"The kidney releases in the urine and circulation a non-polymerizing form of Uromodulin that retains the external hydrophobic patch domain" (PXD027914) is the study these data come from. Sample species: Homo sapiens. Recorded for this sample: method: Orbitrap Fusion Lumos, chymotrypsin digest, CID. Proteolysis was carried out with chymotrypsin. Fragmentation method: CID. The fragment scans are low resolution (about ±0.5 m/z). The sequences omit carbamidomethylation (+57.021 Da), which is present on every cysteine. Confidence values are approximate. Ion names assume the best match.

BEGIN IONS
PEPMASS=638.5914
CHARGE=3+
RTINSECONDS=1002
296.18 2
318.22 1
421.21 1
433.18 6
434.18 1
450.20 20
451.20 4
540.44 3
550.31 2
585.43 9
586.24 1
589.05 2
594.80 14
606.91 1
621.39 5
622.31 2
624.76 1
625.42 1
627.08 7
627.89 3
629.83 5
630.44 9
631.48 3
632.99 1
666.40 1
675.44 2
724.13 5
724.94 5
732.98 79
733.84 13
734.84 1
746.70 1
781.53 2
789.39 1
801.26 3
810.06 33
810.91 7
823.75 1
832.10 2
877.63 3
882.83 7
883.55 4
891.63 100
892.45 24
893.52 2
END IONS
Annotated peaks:
* 891.63 = b15²⁺
* 732.98 = b12²⁺
* 810.06 = b14²⁺
* 450.20 = y4
* 594.80 = b15³⁺ or y15-H2O³⁺
* 433.18 = y4-NH3
* 451.20 = y4+i
* 675.44 = b11²⁺
* 781.53 = b13²⁺
* 434.18 = y4-NH3+i
Peptide call: NHNGEHRCENTDPGYN
Reliability: secure, 99%
Elemental formula: C75H108N28O30S | Calculated mass: 1912.7507 Da | Precursor error: +0.9 ppm | Bond coverage: 5 of 15 | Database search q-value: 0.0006 | From protein: Thrombospondin-1 (THBS1, P07996) | Position in protein: 601-616 | Specificity: one end was not made by the enzyme